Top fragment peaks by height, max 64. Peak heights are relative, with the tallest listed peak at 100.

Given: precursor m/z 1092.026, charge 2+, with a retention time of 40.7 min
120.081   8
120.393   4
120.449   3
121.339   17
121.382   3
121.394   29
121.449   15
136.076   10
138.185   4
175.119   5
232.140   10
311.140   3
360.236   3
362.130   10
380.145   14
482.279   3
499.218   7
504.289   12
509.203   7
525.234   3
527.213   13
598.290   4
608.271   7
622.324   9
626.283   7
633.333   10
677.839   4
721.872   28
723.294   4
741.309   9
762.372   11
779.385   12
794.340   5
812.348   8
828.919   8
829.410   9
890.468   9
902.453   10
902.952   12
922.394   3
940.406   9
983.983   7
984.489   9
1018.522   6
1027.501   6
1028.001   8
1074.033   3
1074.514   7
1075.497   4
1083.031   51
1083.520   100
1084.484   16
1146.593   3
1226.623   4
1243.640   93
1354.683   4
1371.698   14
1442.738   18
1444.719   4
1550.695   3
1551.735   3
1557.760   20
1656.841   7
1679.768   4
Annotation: y(1) +R = 175.119, y(2) +G = 232.140, y(3) +K = 360.236, y(5) +GS = 504.289, y(6) +E = 633.333, y(7) +E = 762.372, y(8) +K = 890.468, y(9) +Q = 1018.522, y(10) +Q = 1146.593, y(11) +P = 1243.640, y(11)^2 = 622.324, y(12) +Q = 1371.698, y(13) +A = 1442.738, y(13)^2 = 721.872, y(14) +D = 1557.760, y(14)^2 = 779.385, y(15) +V = 1656.841, y(15)^2 = 828.919, y(16)^2 +F = 902.453, y(17)^2 +Y = 983.983, y(18)^2 +S = 1027.501, b(3) +ESY = 380.145, b(4) +F = 527.213, b(5) +V = 626.283, b(6) +D = 741.309, b(7) +A = 812.348, b(8) +Q = 940.406, b(14) = 1679.768, y(11)-17 = 1226.623, y(12)-17 = 1354.683, y(12)-17^2 = 677.839, b(4)-18 = 509.203, b(5)-18 = 608.271, b(6)-18 = 723.294, b(7)-18 = 794.340, b(8)-18 = 922.394, a(4) = 499.218, a(5) = 598.290, internal-YF = 311.140, internal-YFVD = 525.234, immonium F = 120.081, immonium Y = 136.076, y(16)^2 13C = 902.952, y(17)^2 13C = 984.489, y(18)^2 13C = 1028.001
Possible identities:
- ESYFVDAQPQQKEEGSKGR (prob. 0.99)
Modified residues: none
Molecular formula: C93H143N27O34
Theoretical neutral mass: 2182.0291 Da
Explained intensity: 62%
Bonds covered: 17 of 18
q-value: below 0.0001
Order not shown by the fragments: G15-S16

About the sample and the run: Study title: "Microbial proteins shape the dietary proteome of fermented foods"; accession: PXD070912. Sample conditions: material: tempeh; extract: SDS lysate, S-Trap tryptic peptides. enzyme=trypsin. Note that the data were acquired on Orbitrap Exploris 480 with HCD fragmentation.